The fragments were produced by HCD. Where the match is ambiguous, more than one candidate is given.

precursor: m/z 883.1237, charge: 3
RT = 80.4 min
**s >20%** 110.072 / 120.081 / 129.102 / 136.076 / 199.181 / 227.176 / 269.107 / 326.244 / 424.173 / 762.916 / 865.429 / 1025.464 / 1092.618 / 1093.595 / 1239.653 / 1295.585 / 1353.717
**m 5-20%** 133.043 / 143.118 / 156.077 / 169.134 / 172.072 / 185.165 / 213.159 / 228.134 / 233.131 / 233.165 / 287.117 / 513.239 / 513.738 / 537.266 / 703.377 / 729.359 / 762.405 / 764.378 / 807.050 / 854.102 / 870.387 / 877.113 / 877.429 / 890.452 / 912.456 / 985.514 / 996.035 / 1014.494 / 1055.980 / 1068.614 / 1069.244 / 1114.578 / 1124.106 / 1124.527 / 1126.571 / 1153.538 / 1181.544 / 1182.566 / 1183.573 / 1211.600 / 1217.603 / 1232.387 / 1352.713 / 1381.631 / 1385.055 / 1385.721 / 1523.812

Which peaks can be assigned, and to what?
  156.08 y1 +H
  287.12 y2 +M
  424.17 y3 +H
  537.27 y4 +I
  764.38 y6 +NI
  865.43 y7 +T
  1025.46 y8 +C[Carbamidomethyl]
  513.24 y8++
  1124.53 y9 +V
  1181.54 y10 +G
  1295.59 y11 +N
  227.18 b2 +IL
  326.24 b3 +V
  1092.62 b10
  1239.65 b11 +F
  1523.81 b14 +LNG
  762.41 b14++
  269.11 y2-H2O
  199.18 a2
  877.11 precursor-H2O+++
  877.43 precursor-NH3+++
  172.07 internal NG
  185.17 internal LV-CO
  213.16 internal LV
  228.13 internal LN
  110.07 imm(H)
  120.08 imm(F)
  133.04 imm(C(cam))
  513.74 y8++ isotope

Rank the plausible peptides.
ILVLVSHSQDFLNGVC[Carbamidomethyl]TNIIHMH (confident)

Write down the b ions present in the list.
b2, b3, b10, b11 and b14.

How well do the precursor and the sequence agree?
With a calculated m/z of 883.1210, the error comes to +3.1 ppm.